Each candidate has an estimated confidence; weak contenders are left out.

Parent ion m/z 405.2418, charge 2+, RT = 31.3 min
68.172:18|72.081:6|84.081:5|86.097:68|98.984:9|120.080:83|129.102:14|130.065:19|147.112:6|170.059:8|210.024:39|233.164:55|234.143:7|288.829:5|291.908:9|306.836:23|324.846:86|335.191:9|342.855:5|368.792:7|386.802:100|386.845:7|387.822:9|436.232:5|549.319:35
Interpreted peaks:
m/z 84.081: imm. K-NH3
m/z 86.097: imm. L/I
m/z 120.080: imm. F
m/z 129.102: y1-H2O
m/z 147.112: y1
m/z 233.164: a2
m/z 234.143: y2
m/z 335.191: y3
m/z 436.232: y4
m/z 549.319: y5
Top candidate: FILTTSK
ID confidence: 0.99
Calculated mass: 808.4695 Da | Precursor mass error: -0.5 ppm | Intensity explained: 45% | Bond coverage: 5 of 6 | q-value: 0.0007 | Observed mass: 808.469 Da | Order taken from the database: F1-I2

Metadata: Source species: Saccharomyces cerevisiae. IgG affinity purification of protein A-tagged NAT subunits with ribosomes; overnight trypsin digestion; nanoLC C18 50 cm column, 98 min gradient; Q Exactive Plus, positive mode, Top20 data-dependent HCD. Recorded for this sample: strain: BY4741; material: cells; genotype: MAK3-protein A tagged; treatment: bait Mak3p (NatC); extract: IgG affinity purification of translating ribosomes (sel-TRAP). Protease used: trypsin. Fragmentation: HCD.